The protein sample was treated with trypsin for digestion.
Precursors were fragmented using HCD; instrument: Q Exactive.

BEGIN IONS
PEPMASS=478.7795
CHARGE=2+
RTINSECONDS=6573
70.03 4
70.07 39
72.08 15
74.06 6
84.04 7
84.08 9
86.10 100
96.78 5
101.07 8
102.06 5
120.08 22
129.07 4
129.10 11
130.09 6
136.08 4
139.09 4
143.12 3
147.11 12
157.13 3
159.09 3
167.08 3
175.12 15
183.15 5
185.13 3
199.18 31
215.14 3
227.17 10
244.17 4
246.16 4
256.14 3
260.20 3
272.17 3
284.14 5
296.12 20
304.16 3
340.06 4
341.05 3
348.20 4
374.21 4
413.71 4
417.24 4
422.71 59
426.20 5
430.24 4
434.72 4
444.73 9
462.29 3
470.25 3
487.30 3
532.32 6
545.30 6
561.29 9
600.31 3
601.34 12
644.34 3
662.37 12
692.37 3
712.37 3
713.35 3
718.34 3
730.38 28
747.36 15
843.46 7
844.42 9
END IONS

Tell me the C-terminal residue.
It is arginine (R).

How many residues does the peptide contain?
Number of residues: 8.

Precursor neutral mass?
955.544 Da. Working: subtract the proton mass 1.00728 from the m/z, then multiply by 2.

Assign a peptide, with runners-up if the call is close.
{"LLENLQAR": "confident, 99%"}

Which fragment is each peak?
imm E-H2O	84.04
imm L/I	86.10
imm Q	101.07
imm E	102.06
y1	175.12
a2	199.18
b2	227.17
y2	246.16
y3	374.21
b4	470.25
y4	487.30
y5	601.34
y6-H2O	712.37
y6-NH3	713.35
y6	730.38
y7	843.46

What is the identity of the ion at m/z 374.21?
m/z 374.21 = y3; the last 3 residues (QAR), charge 1+.

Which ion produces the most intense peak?
The peak at m/z 86.10 is the ion imm L/I, which here means the immonium ion of leucine or isoleucine.

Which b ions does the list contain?
b2 and b4.